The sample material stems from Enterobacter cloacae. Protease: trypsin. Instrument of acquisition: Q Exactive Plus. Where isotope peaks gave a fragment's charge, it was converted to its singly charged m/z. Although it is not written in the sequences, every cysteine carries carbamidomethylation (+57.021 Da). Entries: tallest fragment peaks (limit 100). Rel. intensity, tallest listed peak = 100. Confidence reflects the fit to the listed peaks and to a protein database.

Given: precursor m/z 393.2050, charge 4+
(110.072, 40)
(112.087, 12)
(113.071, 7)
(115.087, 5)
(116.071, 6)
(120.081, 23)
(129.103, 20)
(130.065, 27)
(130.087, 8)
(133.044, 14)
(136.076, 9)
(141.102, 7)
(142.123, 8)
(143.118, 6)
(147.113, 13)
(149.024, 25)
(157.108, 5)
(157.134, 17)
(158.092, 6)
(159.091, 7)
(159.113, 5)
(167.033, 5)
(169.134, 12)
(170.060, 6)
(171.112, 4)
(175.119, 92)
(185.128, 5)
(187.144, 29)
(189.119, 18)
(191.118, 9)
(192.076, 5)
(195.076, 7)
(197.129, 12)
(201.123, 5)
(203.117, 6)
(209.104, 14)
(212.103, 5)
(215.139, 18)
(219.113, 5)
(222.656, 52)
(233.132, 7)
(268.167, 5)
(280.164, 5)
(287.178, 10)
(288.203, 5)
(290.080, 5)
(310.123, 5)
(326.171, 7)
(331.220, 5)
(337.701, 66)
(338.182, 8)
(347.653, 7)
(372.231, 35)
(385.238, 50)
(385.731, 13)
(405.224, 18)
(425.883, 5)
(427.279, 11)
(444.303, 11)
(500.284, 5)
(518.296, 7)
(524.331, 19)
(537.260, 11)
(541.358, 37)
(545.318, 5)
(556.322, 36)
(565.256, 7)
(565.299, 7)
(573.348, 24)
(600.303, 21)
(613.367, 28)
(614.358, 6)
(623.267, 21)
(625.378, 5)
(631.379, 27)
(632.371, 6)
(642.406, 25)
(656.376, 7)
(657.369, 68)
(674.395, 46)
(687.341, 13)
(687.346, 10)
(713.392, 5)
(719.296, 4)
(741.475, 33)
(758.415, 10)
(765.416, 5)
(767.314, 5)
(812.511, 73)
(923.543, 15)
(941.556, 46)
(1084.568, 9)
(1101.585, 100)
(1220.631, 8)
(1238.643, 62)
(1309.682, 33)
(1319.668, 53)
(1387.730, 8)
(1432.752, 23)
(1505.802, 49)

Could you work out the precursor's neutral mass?
Computed: 1568.791 Da. Method: (m/z − 1.00728) × 4.

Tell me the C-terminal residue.
Arginine (R).

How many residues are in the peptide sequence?
It has 13 residues.

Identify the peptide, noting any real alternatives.
M[+15.9949]LAHCEAVTPIRR
Confidence in the match: almost certain
Also possible: none

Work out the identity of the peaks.
175.119,y1 +R
331.220,y2 +R
444.303,y3 +I
222.656,y3^2+
541.358,y4 +P
642.406,y5 +T
741.475,y6 +V
812.511,y7 +A
941.556,y8 +E
1101.585,y9 +C
1238.643,y10 +H
1309.682,y11 +A
157.108,y1-H2O
158.092,y1-NH3
427.279,y3-NH3
524.331,y4-NH3
625.378,y5-NH3
923.543,y8-H2O
1084.568,y9-NH3
1220.631,y10-H2O
197.129,b2-CH4SO
268.167,b3-CH4SO
405.224,b4-CH4SO
565.256,b5-CH4SO
233.132,a2
110.072,Imm-H
112.087,Imm-R-NH3
133.044,Imm-C(cam)

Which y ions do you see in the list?
y1, y2, y3, y4, y5, y6, y7, y8, y9, y10 and y11.

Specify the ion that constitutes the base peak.
Peak m/z 1101.585 -> y9: the last 9 residues (CEAVTPIRR), charge 1+.

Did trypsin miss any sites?
Yes; the enzyme missed 1, after R12.

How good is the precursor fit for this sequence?
m/z (calc) = 393.2052; error = -0.4 ppm.